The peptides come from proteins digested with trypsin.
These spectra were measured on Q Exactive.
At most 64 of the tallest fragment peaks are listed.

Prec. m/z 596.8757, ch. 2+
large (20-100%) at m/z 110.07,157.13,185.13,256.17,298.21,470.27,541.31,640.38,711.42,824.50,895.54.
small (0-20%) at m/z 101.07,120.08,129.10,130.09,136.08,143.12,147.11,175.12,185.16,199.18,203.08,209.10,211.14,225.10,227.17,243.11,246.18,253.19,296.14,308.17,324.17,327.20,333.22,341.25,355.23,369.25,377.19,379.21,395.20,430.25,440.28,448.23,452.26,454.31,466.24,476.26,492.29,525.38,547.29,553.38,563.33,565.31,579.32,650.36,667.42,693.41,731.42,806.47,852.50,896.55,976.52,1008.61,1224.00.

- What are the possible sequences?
  ALIALAVAHSVK (firm, 99%)

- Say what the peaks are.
  y(1) 147.11
y(2) 246.18
y(3) 333.22
y(4) 470.27
y(5) 541.31
y(6) 640.38
y(7) 711.42
y(8) 824.50
y(9) 895.54
y(10) 1008.61
b(2) 185.13
b(3) 298.21
b(4) 369.25
y(1)-H2O 129.10
y(1)-NH3 130.09
y(4)-H2O 452.26
y(7)-H2O 693.41
a(2) 157.13
a(4) 341.25
internal LI-CO 199.18
internal AH 209.10
internal HS 225.10
internal LI 227.17
internal ALA 256.17
internal AHS 296.14
internal VAH 308.17
internal HSV 324.17
internal ALAV 355.23
internal AVAH 379.21
internal VAHS 395.20
immonium H 110.07

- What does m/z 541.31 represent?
  m/z 541.31 is identified as y(5), representing the last 5 residues (AHSVK), charge 1+.

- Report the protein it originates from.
  4-carboxymuconolactone decarboxylase (pcaC_2, S6A8Q6, Treponema pedis), residues 48 to 59.

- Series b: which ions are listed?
  b2, b3 and b4.

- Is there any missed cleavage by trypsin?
  None present.